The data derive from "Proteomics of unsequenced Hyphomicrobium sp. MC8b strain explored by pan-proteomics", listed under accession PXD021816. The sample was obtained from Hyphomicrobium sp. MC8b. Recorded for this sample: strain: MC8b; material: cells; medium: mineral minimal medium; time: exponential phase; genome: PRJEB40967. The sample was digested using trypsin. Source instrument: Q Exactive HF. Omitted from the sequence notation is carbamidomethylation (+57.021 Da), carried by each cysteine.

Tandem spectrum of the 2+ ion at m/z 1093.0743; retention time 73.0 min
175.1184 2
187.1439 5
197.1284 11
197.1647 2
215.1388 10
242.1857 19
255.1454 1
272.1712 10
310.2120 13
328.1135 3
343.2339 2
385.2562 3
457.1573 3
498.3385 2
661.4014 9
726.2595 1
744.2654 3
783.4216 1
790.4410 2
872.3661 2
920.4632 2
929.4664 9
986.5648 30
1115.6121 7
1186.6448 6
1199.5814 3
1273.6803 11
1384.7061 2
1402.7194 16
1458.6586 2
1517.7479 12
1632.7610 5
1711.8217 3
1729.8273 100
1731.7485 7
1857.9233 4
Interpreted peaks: y1 (175.1184), y2 (272.1712), y3 (385.2562), y4 (498.3385), y5 (661.4014), y6 (790.4410), y8 (986.5648), y9 (1115.6121), y10 (1186.6448), y11 (1273.6803), y12 (1402.7194), y13 (1517.7479), y14 (1632.7610), y15 (1729.8273), y16 (1857.9233), y16++ (929.4664), b2 (215.1388), b7 (783.4216), b11 (1199.5814), y2-NH3 (255.1454), y12-H2O (1384.7061), y15-H2O (1711.8217), y16-H2O++ (920.4632), b2-H2O (197.1284), b3-H2O (310.2120), a2 (187.1439), IK internal (242.1857), PDD internal (328.1135), TIK internal (343.2339), PDDE internal (457.1573)
Best candidate: ITIKPDDESAEPVEYLIPR (secure)
Chemical formula: C98H157N23O33
Theoretical neutral mass: 2184.1314 Da
Cleavages seen: 16 of 18